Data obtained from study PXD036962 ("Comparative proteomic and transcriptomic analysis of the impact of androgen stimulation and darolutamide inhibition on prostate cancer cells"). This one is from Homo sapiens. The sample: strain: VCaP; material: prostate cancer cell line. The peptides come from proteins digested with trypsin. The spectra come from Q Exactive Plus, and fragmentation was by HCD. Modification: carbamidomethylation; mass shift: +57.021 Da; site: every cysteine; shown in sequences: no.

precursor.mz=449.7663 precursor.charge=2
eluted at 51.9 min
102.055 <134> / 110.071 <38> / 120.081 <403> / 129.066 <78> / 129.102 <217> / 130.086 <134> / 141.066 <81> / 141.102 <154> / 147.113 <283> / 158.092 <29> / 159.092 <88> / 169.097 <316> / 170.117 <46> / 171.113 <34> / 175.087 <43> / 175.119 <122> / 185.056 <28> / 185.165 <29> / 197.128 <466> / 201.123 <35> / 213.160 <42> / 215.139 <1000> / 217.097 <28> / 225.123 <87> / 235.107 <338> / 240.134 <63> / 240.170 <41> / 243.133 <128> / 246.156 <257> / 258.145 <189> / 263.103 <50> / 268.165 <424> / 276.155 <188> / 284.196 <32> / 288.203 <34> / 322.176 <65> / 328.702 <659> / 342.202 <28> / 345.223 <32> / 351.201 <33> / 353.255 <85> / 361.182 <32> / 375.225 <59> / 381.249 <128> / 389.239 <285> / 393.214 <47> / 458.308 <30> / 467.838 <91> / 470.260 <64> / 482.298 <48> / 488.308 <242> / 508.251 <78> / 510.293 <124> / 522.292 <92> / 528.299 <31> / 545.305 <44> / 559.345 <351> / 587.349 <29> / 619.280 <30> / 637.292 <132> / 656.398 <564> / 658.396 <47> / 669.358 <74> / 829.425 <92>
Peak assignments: {"a1": 102.06, "y1-H2O": 129.10, "y1-NH3": 130.09, "int. PA-CO": 141.10, "y1": 147.11, "int. PA": 169.10, "int. AV": 171.11, "int. VL-CO": 185.17, "int. VL": 213.16, "a2": 215.14, "b2-H2O": 225.12, "b2": 243.13, "y2-H2O": 258.15, "int. PAV": 268.17, "y2": 276.16, "int. AVL": 284.20, "b3-H2O": 322.18, "y6 2+": 328.70, "int. VLE": 342.20, "int. LPAV": 381.25, "y3": 389.24, "b4-H2O": 393.21, "a5": 482.30, "y4": 488.31, "b5": 510.29, "y5": 559.35, "y6": 656.40}
Assignment: ELPAVLEK
Confidence: 99%
PTMs: none
Elemental formula: C41H71N9O13
Calculated mass: 897.5171 Da
Intensity explained: 64%
Backbone bonds with an ion: 6 of 7
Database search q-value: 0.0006
Source protein: Ribitol-5-phosphate xylosyltransferase 1 (RXYLT1, Q9Y2B1)
Species: Homo sapiens
Order not fixed by the main ion series: E1-L2